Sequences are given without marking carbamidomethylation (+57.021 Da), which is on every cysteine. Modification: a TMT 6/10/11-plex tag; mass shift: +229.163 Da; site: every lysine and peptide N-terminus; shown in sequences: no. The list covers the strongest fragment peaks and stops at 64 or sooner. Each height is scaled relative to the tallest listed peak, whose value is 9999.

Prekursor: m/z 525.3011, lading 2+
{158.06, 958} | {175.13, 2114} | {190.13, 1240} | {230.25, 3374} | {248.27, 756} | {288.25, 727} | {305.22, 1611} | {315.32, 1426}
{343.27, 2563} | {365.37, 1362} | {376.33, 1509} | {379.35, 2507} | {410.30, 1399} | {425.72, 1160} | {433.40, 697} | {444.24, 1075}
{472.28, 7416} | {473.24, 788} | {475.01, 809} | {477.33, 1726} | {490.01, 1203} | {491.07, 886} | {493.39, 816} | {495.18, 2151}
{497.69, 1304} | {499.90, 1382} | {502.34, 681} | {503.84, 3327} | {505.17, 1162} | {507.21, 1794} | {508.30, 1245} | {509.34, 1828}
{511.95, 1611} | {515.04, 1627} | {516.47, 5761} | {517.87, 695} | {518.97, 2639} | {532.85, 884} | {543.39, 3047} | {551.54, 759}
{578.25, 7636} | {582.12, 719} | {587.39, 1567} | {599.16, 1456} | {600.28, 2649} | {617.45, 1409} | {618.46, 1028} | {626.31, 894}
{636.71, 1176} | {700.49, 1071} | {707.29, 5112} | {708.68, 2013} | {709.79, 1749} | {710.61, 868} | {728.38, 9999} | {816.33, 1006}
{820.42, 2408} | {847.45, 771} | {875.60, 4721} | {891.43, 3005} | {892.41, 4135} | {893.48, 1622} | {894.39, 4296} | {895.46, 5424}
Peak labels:
175.13  y1 +R
507.21  y4 +GQF
578.25  y5 +A
707.29  y6 +E
343.27  b1 +L
472.28  b2 +E
543.39  b3 +A
600.28  b4 +G
728.38  b5 +Q
875.60  b6 +F
158.06  y1-17
315.32  a1
444.24  a2
847.45  a6
516.47  parent-18^2
473.24  b2+i
Proposed sequence: LEAGQFR
Confidence in the match: secure, 99%
Could also be: none close
Mods: only the fixed ones | Elemental formula: C44[13C]4H77N12[15N]O13 | Matched intensity: 42% | Cleavages seen: 6 of 6 | Stretches of unproven order: none

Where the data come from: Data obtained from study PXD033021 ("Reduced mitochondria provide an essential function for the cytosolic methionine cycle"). Biological source: Paratrimastix pyriformis. Proteolytic enzyme: trypsin. Peptides were fragmented with CID and the spectra were recorded on Orbitrap Fusion. The fragment scans are low resolution (about ±0.5 m/z).